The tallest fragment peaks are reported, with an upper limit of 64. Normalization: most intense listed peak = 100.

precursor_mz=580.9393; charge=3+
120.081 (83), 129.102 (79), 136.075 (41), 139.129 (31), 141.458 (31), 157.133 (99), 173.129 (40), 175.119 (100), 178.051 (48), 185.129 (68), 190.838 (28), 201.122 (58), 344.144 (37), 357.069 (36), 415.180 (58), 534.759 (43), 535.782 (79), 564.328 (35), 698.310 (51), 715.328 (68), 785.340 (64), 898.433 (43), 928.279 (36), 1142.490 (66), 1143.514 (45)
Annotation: 157.133 a2, 173.129 internal-LS-CO, 175.119 y1, 185.129 b2, 201.122 internal-LS, 344.144 internal-DDL, 415.180 b4, 698.310 y5, 785.340 y6, 898.433 y7, 1142.490 y9
Peptide call: LADDLAEDLSQEHER, very high
Chemical formula: C71H113N21O30; Monoisotopic mass: 1739.7962 Da; Explained intensity: 50%; Backbone bonds with an ion: 7 of 14; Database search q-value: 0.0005; Protein's organism: Aspergillus brasiliensis; Residues whose order the peaks leave open: L1-A2, L5-A6, E7-D8, Q11-E14

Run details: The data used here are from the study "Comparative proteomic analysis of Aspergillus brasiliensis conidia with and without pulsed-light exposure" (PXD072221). organism=Aspergillus brasiliensis CBS 101740. Recorded for this sample: strain: CBS 101740; material: conidia; treatment: pulsed light; dose: 1.24 J/cm2. Enzyme: trypsin. Instrument for these spectra: Q Exactive HF.